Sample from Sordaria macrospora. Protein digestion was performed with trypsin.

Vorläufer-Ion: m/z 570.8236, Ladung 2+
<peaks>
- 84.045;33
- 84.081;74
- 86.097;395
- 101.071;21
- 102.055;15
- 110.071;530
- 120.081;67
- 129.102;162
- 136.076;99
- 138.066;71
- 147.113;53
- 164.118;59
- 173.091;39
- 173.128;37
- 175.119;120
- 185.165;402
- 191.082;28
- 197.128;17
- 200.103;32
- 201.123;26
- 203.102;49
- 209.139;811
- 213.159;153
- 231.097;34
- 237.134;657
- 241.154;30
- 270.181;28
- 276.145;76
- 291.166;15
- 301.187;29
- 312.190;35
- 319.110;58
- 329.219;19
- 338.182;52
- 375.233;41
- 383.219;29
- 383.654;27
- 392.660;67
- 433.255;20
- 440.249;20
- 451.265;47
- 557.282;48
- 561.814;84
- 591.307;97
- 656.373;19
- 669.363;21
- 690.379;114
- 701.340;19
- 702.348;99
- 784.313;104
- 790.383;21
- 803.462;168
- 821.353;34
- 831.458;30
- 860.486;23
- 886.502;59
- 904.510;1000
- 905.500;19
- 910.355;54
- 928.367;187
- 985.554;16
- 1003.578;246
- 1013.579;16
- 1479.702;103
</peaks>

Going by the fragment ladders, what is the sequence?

Charge 2+ and m/z 570.8236 put the neutral mass of the precursor at 1139.633 Da.

y series (read from the C-terminus; start 19.018, water plus a proton):
y1 175.119: +156.101 = R
y3 375.233: +200.114 = a gap (could be L/I + S, or T + V, in either order)
y5 591.307: +216.074 = a gap (could be D + T, or E + S, in either order)
y6 690.379: +99.072 = V
y7 803.462: +113.083 = L/I
y8 904.510: +101.048 = T
y9 1003.578: +99.068 = V
The last y ion falls 137.06 short of MH+, which corresponds to H

b ladder (N-terminus first), start = proton (1.007):
b2 237.134: +236.127 = a gap (could be H + V, in either order)
b3 338.182: +101.048 = T
b4 451.265: +113.083 = L/I

Result: HVTLV<216.074><200.114>R, incomplete where a mass is shown. Each L may be isoleucine.

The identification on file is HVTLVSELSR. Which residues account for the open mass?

216.074 = SE (calculated 216.075)
200.114 = LS (calculated 200.116)
Calculated mass 1139.630 Da; observed 1139.633 Da.

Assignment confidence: near certain
Explained peaks: 175.119: y1 | 375.233: y3 | 591.307: y5 | 690.379: y6 | 803.462: y7 | 904.510: y8 | 1003.578: y9 | 237.134: b2 | 338.182: b3 | 451.265: b4 | 440.249: b8++ | 886.502: y8-H2O | 433.255: b4-H2O | 209.139: a2 | 561.814: precursor-H2O++ | 173.128: int VT-CO | 185.165: int LV-CO | 201.123: int VT | 213.159: int LV | 84.045: imm(E-H2O) | 86.097: imm(L/I) | 102.055: imm(E) | 110.071: imm(H)